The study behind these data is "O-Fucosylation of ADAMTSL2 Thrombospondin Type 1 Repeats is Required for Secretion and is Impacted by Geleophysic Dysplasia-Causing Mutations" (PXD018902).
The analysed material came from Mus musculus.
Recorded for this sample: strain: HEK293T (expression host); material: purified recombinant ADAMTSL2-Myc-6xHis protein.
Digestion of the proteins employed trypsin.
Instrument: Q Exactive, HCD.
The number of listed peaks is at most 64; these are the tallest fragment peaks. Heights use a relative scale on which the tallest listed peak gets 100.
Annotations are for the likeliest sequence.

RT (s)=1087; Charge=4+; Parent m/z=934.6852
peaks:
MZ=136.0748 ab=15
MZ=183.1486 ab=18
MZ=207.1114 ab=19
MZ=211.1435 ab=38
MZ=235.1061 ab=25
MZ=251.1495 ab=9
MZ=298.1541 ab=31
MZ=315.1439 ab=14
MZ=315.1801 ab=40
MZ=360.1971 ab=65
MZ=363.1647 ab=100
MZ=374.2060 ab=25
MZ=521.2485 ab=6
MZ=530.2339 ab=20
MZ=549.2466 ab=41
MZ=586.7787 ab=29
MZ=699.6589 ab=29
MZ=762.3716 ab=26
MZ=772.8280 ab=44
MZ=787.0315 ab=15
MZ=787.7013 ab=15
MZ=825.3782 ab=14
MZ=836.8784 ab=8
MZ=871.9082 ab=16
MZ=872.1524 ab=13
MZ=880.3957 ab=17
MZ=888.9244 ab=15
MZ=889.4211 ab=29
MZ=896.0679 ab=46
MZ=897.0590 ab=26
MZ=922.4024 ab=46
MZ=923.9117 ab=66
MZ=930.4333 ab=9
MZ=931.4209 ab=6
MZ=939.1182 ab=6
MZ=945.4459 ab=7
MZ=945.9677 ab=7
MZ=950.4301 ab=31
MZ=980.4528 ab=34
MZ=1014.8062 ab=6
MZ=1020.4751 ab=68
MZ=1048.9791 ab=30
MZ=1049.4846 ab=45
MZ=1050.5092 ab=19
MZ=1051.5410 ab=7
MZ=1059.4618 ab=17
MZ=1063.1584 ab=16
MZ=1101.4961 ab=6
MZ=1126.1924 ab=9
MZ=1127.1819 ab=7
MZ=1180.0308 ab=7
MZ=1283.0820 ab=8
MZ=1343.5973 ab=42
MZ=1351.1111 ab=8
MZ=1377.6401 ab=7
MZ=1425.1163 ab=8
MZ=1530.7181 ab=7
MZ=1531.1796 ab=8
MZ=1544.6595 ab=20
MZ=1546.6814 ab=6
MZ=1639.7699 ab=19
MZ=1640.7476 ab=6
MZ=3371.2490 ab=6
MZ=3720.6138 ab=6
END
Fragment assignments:
360.20	y3
762.37	y7
922.40	y8
1059.46	y9
530.23	y9^2
586.78	y10^2
1544.66	y13
772.83	y13^2
836.88	y14^2
880.40	y15^2
923.91	y16^2
980.45	y17^2
1048.98	y18^2
699.66	y18^3
1180.03	y20^2
787.03	y20^3
825.38	y21^3
1343.60	y23^2
896.07	y23^3
1425.12	y24^2
950.43	y24^3
1020.48	y26^3
1063.16	y27^3
235.11	b2
363.16	b3
549.25	b4
1377.64	b11
1639.77	b13
888.92	b14^2
945.45	b15^2
1531.18	b25^2
1126.19	b28^3
207.11	a2
521.25	a4
930.43	p-NH3^4
183.15	int(PL-CO)
211.14	int(PL)
251.15	int(HI)
315.14	int(QW)
315.18	int(WK)
374.21	int(PLY)
136.07	imm Y
889.42	b14^2 iso1
1049.48	y18^2 iso1
Sequence: AYQWKPLYPDDYVHISSKPC[Carbamidomethyl]DLHC[Carbamidomethyl]STVDGQR, probability 99%
Molecular formula: C165H243N45O51S2 | Precursor mass error: -3.5 ppm | Backbone bonds with an ion: 20 of 30 | Taxon: Mus musculus | Precursor neutral mass: 3734.712 Da | Order not shown by the fragments: A1-Y2, P6-L7, P9-D10, Y12-V13, P19-D21, T26-D28, G29-R31